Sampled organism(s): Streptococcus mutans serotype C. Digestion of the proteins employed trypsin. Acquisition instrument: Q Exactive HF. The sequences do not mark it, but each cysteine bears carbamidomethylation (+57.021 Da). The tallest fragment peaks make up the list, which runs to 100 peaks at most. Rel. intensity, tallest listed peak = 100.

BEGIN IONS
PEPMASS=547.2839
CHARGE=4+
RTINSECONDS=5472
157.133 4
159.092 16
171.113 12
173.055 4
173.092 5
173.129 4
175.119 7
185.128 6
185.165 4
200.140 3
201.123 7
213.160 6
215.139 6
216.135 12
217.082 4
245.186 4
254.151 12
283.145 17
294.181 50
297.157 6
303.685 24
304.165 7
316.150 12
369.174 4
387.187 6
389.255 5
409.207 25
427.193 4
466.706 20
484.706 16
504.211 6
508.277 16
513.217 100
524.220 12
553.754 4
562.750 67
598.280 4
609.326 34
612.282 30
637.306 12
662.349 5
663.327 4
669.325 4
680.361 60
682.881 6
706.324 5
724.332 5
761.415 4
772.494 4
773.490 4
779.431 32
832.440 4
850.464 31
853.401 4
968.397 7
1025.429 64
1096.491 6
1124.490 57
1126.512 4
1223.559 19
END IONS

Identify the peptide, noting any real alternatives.
DRHDLSEDGVVLAVATVDFK
Estimated confidence: 0.99
Close rivals: none found

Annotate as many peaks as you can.
157.133 LA-CO internal
171.113 AV internal
173.055 DG internal
173.092 AT internal
173.129 LS-CO internal
185.128 LA internal
185.165 VL-CO internal
201.123 LS internal
213.160 VL internal
217.082 SE internal
294.181 y2
316.150 DLS internal
387.187 ATVD internal
409.207 y3
427.193 b7++
484.706 b8++
504.211 b9-H2O++
508.277 y4
513.217 b9++
524.220 b4
553.754 b10-H2O++
562.750 b10++
609.326 y5
612.282 b11++
637.306 b5
662.349 y6-H2O
663.327 y6-NH3
680.361 y6
706.324 b6-H2O
724.332 b6
761.415 y7-H2O
779.431 y7
850.464 y8
968.397 b8
1025.429 b9
1124.490 b10
1223.559 b11

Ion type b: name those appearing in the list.
b4, b5, b6, b7, b8, b9, b10 and b11.

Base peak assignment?
The identity of the m/z 513.217 peak is b9++: the first 9 residues (DRHDLSEDG), charge 2+.

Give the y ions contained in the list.
y2, y3, y4, y5, y6, y7 and y8.

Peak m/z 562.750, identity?
At m/z 562.750: b10++, corresponding to the first 10 residues (DRHDLSEDGV), charge 2+.